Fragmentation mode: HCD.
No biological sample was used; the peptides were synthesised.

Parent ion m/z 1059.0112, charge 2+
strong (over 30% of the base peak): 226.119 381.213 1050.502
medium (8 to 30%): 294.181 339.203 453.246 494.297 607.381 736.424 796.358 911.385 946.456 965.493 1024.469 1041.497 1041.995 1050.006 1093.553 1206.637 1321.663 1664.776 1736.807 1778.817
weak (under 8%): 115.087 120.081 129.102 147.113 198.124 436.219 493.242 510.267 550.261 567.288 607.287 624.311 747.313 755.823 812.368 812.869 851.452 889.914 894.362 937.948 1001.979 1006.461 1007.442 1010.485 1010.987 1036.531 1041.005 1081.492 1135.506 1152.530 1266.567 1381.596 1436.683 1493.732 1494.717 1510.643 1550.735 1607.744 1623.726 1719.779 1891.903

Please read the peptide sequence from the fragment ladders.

Precursor m/z 1059.0112, charge 2+, neutral mass 2116.008 Da.

y-ion series, C-terminus onward, starting at 19.018 (water plus a proton):
y1 147.113: +128.095 = K
y2 294.181: +147.068 = F
y3 381.213: +87.032 = S
y4 494.297: +113.084 = L/I
y5 607.381: +113.084 = L/I
y6 736.424: +129.043 = E
y7 851.452: +115.028 = D
y8 965.493: +114.041 = N
y9 1036.531: +71.038 = A
y10 1093.553: +57.022 = G
y11 1206.637: +113.084 = L/I
y12 1321.663: +115.026 = D
y13 1436.683: +115.020 = D
y(n) 1550.735: +114.052 = possibly N, or G + G
y(n) 1607.744: +57.009 = G
y(n) 1664.776: +57.032 = G
y(n) 1778.817: +114.041 = N
y(n) 1891.903: +113.086 = L/I
Interval from the last y ion to the full peptide (MH+): 225.11 = a gap that fits P + Q (order open)

b series from the N-terminal end, starting value H+ (1.007):
b2 226.119: +225.112 = a gap that fits P + Q (order open)
b3 339.203: +113.084 = L/I
b4 453.246: +114.043 = N
b5 510.267: +57.021 = G
b6 567.288: +57.021 = G
b7 624.311: +57.023 = G
b9 796.358: +172.047 = a gap that fits D + G (order open)
b10 911.385: +115.027 = D
b11 1024.469: +113.084 = L/I
b12 1081.492: +57.023 = G
b13 1152.530: +71.038 = A
b14 1266.567: +114.037 = N
b15 1381.596: +115.029 = D
b16 1510.643: +129.047 = E
b17 1623.726: +113.083 = L/I
b18 1736.807: +113.081 = L/I
From the last b ion to the whole peptide (MH+ - H2O): 362.20 = a gap, left open

Between the cleavages of b 624.311 and y 1436.683, by the precursor mass: 57.03 = G

That gives [225.112 Da]LNGGGGDDLGANDELLSFK; these steps do not settle the rest. Mass does not tell L from I, so L stands for either.

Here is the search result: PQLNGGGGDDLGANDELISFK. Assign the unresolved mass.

PQ weighs 225.111, for the gap of 225.112.
Calculated mass 2116.007 Da; observed 2116.008 Da.

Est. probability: 0.99
Peak identities: {"immonium F": 120.081, "y1-H2O+": 129.102, "y1+": 147.113, "a2+": 198.124, "b2+": 226.119, "y2+": 294.181, "b3+": 339.203, "y3+": 381.213, "b4-NH3+": 436.219, "b4+": 453.246, "b5-NH3+": 493.242, "y4+": 494.297, "b5+": 510.267, "b6-NH3+": 550.261, "b6+": 567.288, "b7-NH3+": 607.287, "y5+": 607.381, "b7+": 624.311, "y6+": 736.424, "b9+": 796.358, "y7+": 851.452, "y18++": 889.914, "b10-NH3+": 894.362, "b10+": 911.385, "y19-NH3++": 937.948, "y19++": 946.456, "y8+": 965.493, "y20-NH3++": 1001.979, "b11-H2O+": 1006.461, "b11-NH3+": 1007.442, "y20++": 1010.485, "y20++ isotope": 1010.987, "b11+": 1024.469, "y9+": 1036.531, "precursor-H2O++": 1050.006, "precursor-NH3++": 1050.502, "b12+": 1081.492, "y10+": 1093.553, "b13-NH3+": 1135.506, "b13+": 1152.530, "y11+": 1206.637, "b14+": 1266.567, "y12+": 1321.663, "b15+": 1381.596, "y13+": 1436.683, "b16+": 1510.643, "y15+": 1550.735, "y16+": 1607.744, "b17+": 1623.726, "y17+": 1664.776, "b18-NH3+": 1719.779, "b18+": 1736.807, "y18+": 1778.817, "y19+": 1891.903}